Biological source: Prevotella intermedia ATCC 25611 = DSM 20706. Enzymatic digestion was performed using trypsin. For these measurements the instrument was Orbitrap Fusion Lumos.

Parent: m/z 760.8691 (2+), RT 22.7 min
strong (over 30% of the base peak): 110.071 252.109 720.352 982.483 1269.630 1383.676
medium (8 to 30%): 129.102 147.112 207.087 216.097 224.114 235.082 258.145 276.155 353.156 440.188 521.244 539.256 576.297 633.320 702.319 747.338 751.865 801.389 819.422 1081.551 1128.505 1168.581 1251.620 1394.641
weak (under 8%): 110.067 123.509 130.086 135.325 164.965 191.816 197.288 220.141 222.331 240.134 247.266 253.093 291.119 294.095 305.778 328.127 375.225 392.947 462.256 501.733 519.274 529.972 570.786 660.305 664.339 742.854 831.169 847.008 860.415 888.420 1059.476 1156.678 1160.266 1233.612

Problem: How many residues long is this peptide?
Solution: Residues: 15.

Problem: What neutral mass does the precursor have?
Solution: The neutral mass is 1519.724 Da, from (m/z − 1.00728) × 2.

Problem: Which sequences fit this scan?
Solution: HNTSVYVSGGGSVEK
Est. probability: 0.99

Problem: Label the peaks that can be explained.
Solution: {"252.109": "b2", "110.071": "H immonium", "720.352": "y8", "982.483": "y10", "1383.676": "y14", "1269.630": "y13", "1168.581": "y12", "751.865": "precursor-H2O(2+)", "147.112": "y1", "819.422": "y9", "633.320": "y7", "801.389": "b7", "276.155": "y2", "1081.551": "y11", "129.102": "y1-H2O", "521.244": "b5-H2O", "440.188": "b4", "539.256": "b5", "353.156": "b3", "1251.620": "y13-H2O", "258.145": "y2-H2O", "702.319": "b6", "235.082": "b2-NH3", "576.297": "y6", "224.114": "a2", "216.097": "int(NT)", "1128.505": "b12-H2O", "501.733": "b10(2+)", "462.256": "y4", "519.274": "y5", "1059.476": "b11", "130.086": "y1-NH3", "888.420": "b8", "375.225": "y3"}

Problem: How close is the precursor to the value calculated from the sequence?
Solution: The expected m/z is 760.8706, making the error -2.0 ppm.